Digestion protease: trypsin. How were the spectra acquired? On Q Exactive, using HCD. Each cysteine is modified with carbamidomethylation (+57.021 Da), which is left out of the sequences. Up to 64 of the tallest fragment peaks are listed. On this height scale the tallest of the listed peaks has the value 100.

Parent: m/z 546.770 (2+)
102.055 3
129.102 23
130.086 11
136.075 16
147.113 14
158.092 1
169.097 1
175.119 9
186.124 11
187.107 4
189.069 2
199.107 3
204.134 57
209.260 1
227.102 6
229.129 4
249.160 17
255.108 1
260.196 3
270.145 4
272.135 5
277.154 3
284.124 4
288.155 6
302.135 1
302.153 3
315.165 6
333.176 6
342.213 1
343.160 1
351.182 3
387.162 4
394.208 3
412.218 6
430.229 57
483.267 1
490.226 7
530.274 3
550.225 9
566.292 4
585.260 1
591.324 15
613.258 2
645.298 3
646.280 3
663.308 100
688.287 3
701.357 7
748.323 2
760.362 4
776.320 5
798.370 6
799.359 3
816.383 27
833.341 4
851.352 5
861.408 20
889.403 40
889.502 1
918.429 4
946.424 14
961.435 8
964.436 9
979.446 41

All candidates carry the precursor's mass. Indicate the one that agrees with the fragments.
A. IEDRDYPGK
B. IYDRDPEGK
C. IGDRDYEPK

It is B, IYDRDPEGK. b and y ions matched to peaks: 6 for A, 14 for B and 4 for C.

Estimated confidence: high, 99%
Fragment matches:
m/z 102.055: imm(E)
m/z 129.102: y1-H2O
m/z 130.086: y1-NH3
m/z 136.075: imm(Y)
m/z 147.113: y1
m/z 186.124: y2-H2O
m/z 187.107: y2-NH3
m/z 199.107: internal PE-CO
m/z 204.134: y2
m/z 227.102: internal PE
m/z 249.160: a2
m/z 272.135: internal DR
m/z 277.154: b2
m/z 284.124: internal PEG
m/z 315.165: y3-H2O
m/z 333.176: y3
m/z 351.182: y6++
m/z 387.162: internal DRD
m/z 412.218: y4-H2O
m/z 430.229: y4
m/z 490.226: y8++
m/z 530.274: b4-H2O
m/z 550.225: internal YDRD
m/z 645.298: b5-H2O
m/z 646.280: b5-NH3
m/z 663.308: b5
m/z 701.357: y6
m/z 760.362: b6
m/z 798.370: y7-H2O
m/z 799.359: y7-NH3
m/z 816.383: y7
m/z 861.408: a7
m/z 889.403: b7
m/z 918.429: a8
m/z 946.424: b8
m/z 961.435: y8-H2O
m/z 979.446: y8